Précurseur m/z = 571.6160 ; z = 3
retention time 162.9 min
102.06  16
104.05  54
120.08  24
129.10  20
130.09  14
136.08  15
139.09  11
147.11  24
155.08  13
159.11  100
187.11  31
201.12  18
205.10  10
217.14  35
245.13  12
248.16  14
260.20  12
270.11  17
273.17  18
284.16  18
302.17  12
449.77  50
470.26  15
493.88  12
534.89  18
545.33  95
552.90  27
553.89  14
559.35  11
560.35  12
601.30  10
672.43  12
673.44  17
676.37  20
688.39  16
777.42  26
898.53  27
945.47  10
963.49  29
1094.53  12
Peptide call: SVTSLMMGETMPSITK
Conf.: firm
Modifications: none
Error: +3.9 ppm
Share of listed intensity explained: 65%
Protein match: Methylmalonate-semialdehyde/malonate-semialdehyde dehydrogenase [acylating], mitochondrial (ALDH6A1, Q02252)
Position in protein: 150-165
Species: Homo sapiens
Measured neutral mass: 1711.826 Da
What each peak is: 147.11 [y1] | 248.16 [y2] | 545.33 [y5] | 273.17 [y5^2+] | 676.37 [y6] | 777.42 [y7] | 963.49 [y9] | 1094.53 [y10] | 187.11 [b2] | 129.10 [y1-H2O] | 130.09 [y1-NH3] | 945.47 [y9-H2O] | 470.26 [b5-H2O] | 601.30 [b6-H2O] | 159.11 [a2] | 201.12 [internal VT] | 217.14 [internal LM-CO] | 245.13 [internal LM] | 284.16 [internal TSL-H2O] | 302.17 [internal TSL] | 102.06 [imm E] | 104.05 [imm M]

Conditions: The sample is from Homo sapiens. Sample details: material: colorectal tissue, microdissected cells (FFPE); clinical group: adenoma. Fragmentation by HCD.